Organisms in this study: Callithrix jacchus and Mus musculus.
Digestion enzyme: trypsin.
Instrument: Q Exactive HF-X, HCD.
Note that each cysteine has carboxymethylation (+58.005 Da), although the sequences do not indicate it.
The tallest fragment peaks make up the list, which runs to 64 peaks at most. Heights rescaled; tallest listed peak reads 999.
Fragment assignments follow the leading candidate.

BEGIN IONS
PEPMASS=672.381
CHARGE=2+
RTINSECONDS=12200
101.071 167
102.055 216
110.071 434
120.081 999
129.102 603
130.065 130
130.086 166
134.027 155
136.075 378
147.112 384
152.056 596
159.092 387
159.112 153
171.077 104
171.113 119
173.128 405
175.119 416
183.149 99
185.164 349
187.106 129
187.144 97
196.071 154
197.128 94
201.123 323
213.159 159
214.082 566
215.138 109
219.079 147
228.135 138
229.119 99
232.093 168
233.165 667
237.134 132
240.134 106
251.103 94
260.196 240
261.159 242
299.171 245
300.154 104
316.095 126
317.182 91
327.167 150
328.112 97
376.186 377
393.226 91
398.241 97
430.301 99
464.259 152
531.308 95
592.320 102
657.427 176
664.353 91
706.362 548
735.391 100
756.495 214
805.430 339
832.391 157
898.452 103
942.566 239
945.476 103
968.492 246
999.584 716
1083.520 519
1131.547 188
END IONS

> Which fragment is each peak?
y1 at 147.11; y2 at 260.20; y4 at 430.30; y6 at 657.43; y7 at 756.50; y9 at 942.57; y10 at 999.58; b3 at 232.09; y1-H2O at 129.10; y1-NH3 at 130.09; b3-H2O at 214.08; b4-H2O at 327.17; internal-NLA at 299.17; internal-AVNL at 398.24

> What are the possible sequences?
GSSLGN(deam)AVNLAVLK (prob. 95%)

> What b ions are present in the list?
b3.

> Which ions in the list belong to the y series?
y1, y2, y4, y6, y7, y9 and y10.

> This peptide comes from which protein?
Glutamate receptor 2 (Gria2, P23819, Mus musculus), residues 760 to 773; the same sequence is also encoded elsewhere (other genes: 1).